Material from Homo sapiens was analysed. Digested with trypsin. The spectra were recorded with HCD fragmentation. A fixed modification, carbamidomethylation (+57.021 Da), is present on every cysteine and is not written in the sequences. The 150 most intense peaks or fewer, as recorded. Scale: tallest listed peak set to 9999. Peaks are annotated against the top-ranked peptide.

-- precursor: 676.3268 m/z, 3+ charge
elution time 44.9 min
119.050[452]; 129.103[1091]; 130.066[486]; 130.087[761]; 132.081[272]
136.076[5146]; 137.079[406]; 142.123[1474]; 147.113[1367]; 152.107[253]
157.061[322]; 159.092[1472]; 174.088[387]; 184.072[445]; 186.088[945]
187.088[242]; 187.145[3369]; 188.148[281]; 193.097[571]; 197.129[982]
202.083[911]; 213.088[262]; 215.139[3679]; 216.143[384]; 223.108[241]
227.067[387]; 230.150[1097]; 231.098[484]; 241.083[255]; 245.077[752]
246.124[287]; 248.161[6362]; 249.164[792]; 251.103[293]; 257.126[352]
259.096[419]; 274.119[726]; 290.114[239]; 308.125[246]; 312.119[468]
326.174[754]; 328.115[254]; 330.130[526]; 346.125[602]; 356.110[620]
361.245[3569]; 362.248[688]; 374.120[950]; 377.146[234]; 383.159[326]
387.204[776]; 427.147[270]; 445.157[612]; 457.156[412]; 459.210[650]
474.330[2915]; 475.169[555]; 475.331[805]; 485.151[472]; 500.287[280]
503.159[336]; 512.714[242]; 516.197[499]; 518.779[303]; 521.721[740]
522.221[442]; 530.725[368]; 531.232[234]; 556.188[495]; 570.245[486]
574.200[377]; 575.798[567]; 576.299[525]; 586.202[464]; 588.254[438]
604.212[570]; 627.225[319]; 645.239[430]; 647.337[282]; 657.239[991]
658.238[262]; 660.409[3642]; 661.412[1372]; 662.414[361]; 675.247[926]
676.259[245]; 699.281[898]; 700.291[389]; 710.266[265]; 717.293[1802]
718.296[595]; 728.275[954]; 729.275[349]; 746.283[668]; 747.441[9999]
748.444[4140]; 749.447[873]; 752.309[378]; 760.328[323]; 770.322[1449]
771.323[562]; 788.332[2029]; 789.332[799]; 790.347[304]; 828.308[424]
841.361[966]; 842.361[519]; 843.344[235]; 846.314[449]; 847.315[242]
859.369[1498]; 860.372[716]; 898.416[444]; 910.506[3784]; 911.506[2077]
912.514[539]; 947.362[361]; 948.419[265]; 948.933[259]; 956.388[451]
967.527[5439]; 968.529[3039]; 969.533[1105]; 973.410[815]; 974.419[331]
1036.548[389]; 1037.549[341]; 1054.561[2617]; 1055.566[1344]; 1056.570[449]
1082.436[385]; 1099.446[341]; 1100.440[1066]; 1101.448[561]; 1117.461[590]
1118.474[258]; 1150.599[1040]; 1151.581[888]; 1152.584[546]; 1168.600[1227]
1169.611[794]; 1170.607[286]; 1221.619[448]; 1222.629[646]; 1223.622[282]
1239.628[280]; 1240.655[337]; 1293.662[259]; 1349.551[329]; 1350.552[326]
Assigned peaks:
129.103 → y(1)-H2O+
130.087 → y(1)-NH3+
136.076 → Imm-Y
137.079 → Imm-Y M+1
147.113 → y(1)+
159.092 → Imm-W
174.088 → internal NS-CO
184.072 → internal NS-H2O
186.088 → internal AN
187.145 → a(2)+
188.148 → a(2)+ M+1
197.129 → b(2)-H2O+
202.083 → internal NS
213.088 → internal TE-H2O
215.139 → b(2)+
216.143 → b(2)+ M+1
223.108 → internal YS-CO
227.067 → internal ED-H2O
230.150 → y(2)-H2O+
231.098 → internal TE
245.077 → internal ED
246.124 → internal SW-CO
248.161 → y(2)+
249.164 → y(2)+ M+1
251.103 → internal YS
257.126 → internal AAN
274.119 → internal SW
290.114 → internal SGY-H2O
308.125 → internal SGY
312.119 → internal EEA-H2O
326.174 → b(3)-H2O+
328.115 → internal TED-H2O
330.130 → internal EEA
346.125 → internal TED
356.110 → internal EDE-H2O
361.245 → y(3)+
362.248 → y(3)+ M+1
374.120 → internal EDE
387.204 → internal SWL
445.157 → internal DEEA
459.210 → b(4)+
474.330 → y(4)+
475.169 → internal TEDE
475.331 → y(4)+ M+1
500.287 → internal SWLI
503.159 → internal EDEE
518.779 → y(9)-H2O++
570.245 → b(5)-H2O+
575.798 → y(10)-H2O++
576.299 → y(10)-H2O++ M+1
588.254 → b(5)+
660.409 → y(5)+
661.412 → y(5)+ M+1
662.414 → y(5)+ M+2
699.281 → b(6)-H2O+
700.291 → b(6)-H2O+ M+1
717.293 → b(6)+
718.296 → b(6)+ M+1
747.441 → y(6)+
748.444 → y(6)+ M+1
749.447 → y(6)+ M+2
770.322 → b(7)-H2O+
771.323 → b(7)-H2O+ M+1
788.332 → b(7)+
789.332 → b(7)+ M+1
841.361 → b(8)-H2O+
842.361 → b(8)-H2O+ M+1
859.369 → b(8)+
860.372 → b(8)+ M+1
910.506 → y(7)+
911.506 → y(7)+ M+1
912.514 → y(7)+ M+2
948.933 → y(17)-NH3++
956.388 → b(9)-NH3+
967.527 → y(8)+
968.529 → y(8)+ M+1
969.533 → y(8)+ M+2
973.410 → b(9)+
974.419 → b(9)+ M+1
1036.548 → y(9)-H2O+
1037.549 → y(9)-H2O+ M+1
1054.561 → y(9)+
1055.566 → y(9)+ M+1
1056.570 → y(9)+ M+2
1099.446 → b(11)-H2O+
1100.440 → b(11)-NH3+
1101.448 → b(11)-NH3+ M+1
1117.461 → b(11)+
1118.474 → b(11)+ M+1
1150.599 → y(10)-H2O+
1151.581 → y(10)-NH3+
1152.584 → y(10)-NH3+ M+1
1168.600 → y(10)+
1169.611 → y(10)+ M+1
1170.607 → y(10)+ M+2
1221.619 → y(11)-H2O+
1222.629 → y(11)-H2O+ M+1
1223.622 → y(11)-H2O+ M+2
1239.628 → y(11)+
1349.551 → b(13)-H2O+
1350.552 → b(13)-H2O+ M+1
Assignment: ITEDEEAANSGYSWLITK - 0.99
PTMs: none; Molecular formula: C89H135N21O33; Calculated mass: 2025.9531 Da; Explained intensity: 85%; Cleavages seen: 15 of 17